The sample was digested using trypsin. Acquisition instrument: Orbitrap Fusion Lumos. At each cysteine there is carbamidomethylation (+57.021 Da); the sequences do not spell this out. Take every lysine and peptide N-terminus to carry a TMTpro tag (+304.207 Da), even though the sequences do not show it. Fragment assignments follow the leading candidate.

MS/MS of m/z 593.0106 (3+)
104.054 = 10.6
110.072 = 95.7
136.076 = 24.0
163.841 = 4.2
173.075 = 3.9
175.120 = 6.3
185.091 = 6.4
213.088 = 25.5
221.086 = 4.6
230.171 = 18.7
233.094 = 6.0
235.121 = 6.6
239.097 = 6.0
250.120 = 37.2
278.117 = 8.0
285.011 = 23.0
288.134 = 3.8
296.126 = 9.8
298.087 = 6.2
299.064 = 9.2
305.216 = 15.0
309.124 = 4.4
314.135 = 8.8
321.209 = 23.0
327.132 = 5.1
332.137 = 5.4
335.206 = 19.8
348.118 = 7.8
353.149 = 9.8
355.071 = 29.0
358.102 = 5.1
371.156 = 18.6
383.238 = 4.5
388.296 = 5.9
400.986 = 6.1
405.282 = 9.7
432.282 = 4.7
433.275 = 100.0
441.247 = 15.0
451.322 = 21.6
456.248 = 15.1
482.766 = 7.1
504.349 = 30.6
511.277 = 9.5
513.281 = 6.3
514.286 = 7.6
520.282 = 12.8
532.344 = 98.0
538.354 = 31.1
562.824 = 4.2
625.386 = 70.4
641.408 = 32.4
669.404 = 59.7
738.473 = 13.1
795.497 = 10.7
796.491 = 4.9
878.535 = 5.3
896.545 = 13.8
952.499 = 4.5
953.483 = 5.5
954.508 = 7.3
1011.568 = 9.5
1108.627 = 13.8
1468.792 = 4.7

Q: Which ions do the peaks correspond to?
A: 433.28: b1 | 532.34: b2 | 110.07: imm(H) | 625.39: y3 | 669.40: b3 | 641.41: a3 | 538.35: y2 | 504.35: a2 | 213.09: internal PD | 451.32: y1 | 335.21: b3^2 | 371.16: internal PDTG | 305.22: tag ion | 441.25: b5^2 | 896.55: y6 | 1108.63: y8 | 738.47: y4 | 520.28: b7^2 | 795.50: y5 | 296.13: internal PDT-H2O | 405.28: a1 | 511.28: b7-H2O^2 | 1011.57: y7 | 314.14: internal PDT | 482.77: b6-H2O^2 | 235.12: internal HP | 185.09: internal PD-CO | 878.54: y6-H2O

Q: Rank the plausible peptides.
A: QVHPDTGISSK [0.99]

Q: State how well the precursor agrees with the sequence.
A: Taking 593.0082 as the calculated m/z, the error equals +4.1 ppm.

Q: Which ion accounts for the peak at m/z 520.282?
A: m/z 520.282, ion b7^2, the first 7 residues (QVHPDTG), charge 2+.

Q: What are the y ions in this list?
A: y1, y2, y3, y4, y5, y6, y7 and y8.

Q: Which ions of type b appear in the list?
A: b1, b2, b3, b5 and b7.